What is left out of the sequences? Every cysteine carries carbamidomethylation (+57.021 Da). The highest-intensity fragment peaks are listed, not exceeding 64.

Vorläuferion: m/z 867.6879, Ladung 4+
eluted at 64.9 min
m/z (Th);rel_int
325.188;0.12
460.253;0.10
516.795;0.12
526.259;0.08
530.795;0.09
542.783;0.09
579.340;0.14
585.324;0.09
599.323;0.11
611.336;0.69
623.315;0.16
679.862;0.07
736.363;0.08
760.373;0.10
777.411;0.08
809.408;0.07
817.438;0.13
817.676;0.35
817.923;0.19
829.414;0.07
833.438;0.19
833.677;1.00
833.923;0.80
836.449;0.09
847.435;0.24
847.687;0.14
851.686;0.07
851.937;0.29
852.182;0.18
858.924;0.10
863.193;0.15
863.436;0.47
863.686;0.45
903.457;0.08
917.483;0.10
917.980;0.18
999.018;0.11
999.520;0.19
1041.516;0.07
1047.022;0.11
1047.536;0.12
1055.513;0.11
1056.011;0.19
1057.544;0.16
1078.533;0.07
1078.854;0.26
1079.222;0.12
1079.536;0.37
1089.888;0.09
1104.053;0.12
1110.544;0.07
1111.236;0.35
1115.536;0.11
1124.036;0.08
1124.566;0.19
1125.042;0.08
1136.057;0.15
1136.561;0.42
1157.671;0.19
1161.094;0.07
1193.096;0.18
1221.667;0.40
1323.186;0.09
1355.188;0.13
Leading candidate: HPPENGKPNILNCYVTQFHPPHIEIQM(ox)LK (fairly high)
Modifications: oxidation on M27
Molecular formula: C156H239N43O43S2
Calculated monoisotopic mass: 3466.7278 Da
Mass error: -1.5 ppm
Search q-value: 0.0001
From protein: Beta-2-microglobulin (B2m, P01887)
Position in protein: 33-61
Organism: Mus musculus
Observed mass: 3466.722 Da
Identified fragments: 325.188 (int(PNI)); 526.259 (int(PENGK)); 542.783 (b10²⁺); 579.340 (y10-CH4SO²⁺); 599.323 (b11²⁺); 611.336 (y10²⁺); 623.315 (int(PPENGK)); 679.862 (y11²⁺); 736.363 (b13²⁺); 760.373 (b7); 777.411 (y6); 817.438 (y13²⁺); 851.686 (precursor-CH4SO⁴⁺); 858.924 (b15-NH3²⁺); 863.193 (precursor-H2O⁴⁺); 863.436 (precursor-NH3⁴⁺); 863.686 (precursor-NH3⁴⁺ isotope); 903.457 (y22³⁺); 917.483 (y15²⁺); 917.980 (y15²⁺ isotope); 999.018 (y16²⁺); 999.520 (y16²⁺ isotope); 1055.513 (b18²⁺); 1056.011 (b18²⁺ isotope); 1078.533 (y27³⁺); 1104.053 (y18-CH4SO²⁺); 1115.536 (b19-NH3²⁺); 1124.036 (b19²⁺); 1136.057 (y18²⁺); 1157.671 (y10-CH4SO); 1221.667 (y10)

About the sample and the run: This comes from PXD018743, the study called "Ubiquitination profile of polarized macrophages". The sample is from Mus musculus. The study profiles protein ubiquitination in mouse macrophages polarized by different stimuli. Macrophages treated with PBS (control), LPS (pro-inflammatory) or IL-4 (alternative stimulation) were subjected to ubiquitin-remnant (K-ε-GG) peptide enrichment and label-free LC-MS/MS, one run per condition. Digestion protease: trypsin. How were the spectra acquired? On Q Exactive, using HCD.